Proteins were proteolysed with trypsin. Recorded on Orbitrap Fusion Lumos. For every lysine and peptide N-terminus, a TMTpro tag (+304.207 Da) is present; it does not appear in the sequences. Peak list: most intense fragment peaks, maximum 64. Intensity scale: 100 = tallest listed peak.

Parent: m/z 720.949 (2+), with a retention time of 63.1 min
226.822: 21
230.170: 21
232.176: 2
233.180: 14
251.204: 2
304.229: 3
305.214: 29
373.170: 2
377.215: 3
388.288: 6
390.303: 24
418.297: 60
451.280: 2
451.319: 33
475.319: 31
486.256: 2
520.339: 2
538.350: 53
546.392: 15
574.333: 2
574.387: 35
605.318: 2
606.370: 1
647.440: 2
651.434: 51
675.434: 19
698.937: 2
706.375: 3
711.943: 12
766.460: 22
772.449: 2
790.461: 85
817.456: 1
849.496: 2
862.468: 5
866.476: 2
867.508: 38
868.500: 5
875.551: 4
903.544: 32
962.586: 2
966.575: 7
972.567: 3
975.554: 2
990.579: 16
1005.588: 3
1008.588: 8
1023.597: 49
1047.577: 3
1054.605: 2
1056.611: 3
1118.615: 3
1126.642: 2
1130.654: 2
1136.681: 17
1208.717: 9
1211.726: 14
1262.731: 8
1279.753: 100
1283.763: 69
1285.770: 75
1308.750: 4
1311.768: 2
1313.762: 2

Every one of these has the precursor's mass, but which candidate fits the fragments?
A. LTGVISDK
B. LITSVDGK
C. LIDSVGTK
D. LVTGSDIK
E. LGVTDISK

LGVTDISK, listed as E. b and y ions matched in the spectrum: 7 for A, 4 for B, 4 for C, 6 for D and 14 for E.

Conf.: near certain
Interpreted peaks: 790.461 = b5, 418.297 = b1, 538.350 = y2, 651.434 = y3, 1023.597 = y7, 867.508 = y5, 574.387 = b3, 451.319 = y1, 903.544 = b6, 475.319 = b2, 305.214 = tag ion, 390.303 = a1, 766.460 = y4, 675.434 = b4, 990.579 = b7, 546.392 = a3, 711.943 = p-H2O^2+, 966.575 = y6, 875.551 = a6, 972.567 = b7-H2O, 1005.588 = y7-H2O, 373.170 = GVTD internal, 772.449 = b5-H2O, 849.496 = y5-H2O, 520.339 = y2-H2O, 962.586 = a7, 647.440 = a4